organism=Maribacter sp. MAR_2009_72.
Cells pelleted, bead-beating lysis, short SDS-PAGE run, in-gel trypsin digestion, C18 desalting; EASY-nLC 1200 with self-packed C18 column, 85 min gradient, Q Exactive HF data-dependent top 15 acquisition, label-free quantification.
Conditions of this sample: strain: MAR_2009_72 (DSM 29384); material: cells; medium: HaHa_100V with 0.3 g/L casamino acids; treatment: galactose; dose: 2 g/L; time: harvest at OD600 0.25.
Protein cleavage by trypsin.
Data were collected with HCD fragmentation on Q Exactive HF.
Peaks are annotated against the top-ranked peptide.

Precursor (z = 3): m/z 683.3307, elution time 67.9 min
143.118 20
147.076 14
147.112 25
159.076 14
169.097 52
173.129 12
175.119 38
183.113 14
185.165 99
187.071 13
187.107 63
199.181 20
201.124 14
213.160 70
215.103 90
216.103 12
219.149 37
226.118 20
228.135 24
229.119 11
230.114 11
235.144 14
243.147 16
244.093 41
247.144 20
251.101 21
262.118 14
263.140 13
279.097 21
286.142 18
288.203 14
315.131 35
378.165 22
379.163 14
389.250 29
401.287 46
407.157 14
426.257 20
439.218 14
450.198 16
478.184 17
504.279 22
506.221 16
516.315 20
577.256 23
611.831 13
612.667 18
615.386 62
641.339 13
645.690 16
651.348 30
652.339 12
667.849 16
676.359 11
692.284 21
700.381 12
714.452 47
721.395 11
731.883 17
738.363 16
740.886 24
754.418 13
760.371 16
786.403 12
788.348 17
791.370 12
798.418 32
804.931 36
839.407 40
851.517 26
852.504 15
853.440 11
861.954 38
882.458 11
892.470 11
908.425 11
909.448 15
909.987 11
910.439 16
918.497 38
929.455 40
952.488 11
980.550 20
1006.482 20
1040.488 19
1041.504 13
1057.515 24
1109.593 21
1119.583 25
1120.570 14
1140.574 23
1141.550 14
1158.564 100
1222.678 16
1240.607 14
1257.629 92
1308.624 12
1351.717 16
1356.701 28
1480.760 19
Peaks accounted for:
147.112 y1 +K
389.250 y3 +NK
504.279 y4 +D
651.348 y5 +F
798.418 y6 +F
929.455 y7 +M
1057.515 y8 +Q
1158.564 y9 +T
1257.629 y10 +V
1356.701 y11 +V
215.103 b2 +VD
286.142 b3 +A
692.284 b7
1040.488 y8-NH3
1141.550 y9-NH3
1240.607 y10-NH3
187.107 a2
244.093 int(DAG)
315.131 int(DAGA)
378.165 int(DYV)
407.157 int(GADY)
216.103 b2 13C
Possible identities:
- VDAGADYVVTQMFFDNKK (prob. 0.99)
PTMs: none; Formula: C92H138N22O29S; Calculated monoisotopic mass: 2046.9721 Da; Cleavages seen: 12 of 17; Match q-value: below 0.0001; Measured neutral mass: 2046.970 Da; Stretches of unproven order: V1-D2, G4-Y7, N16-K17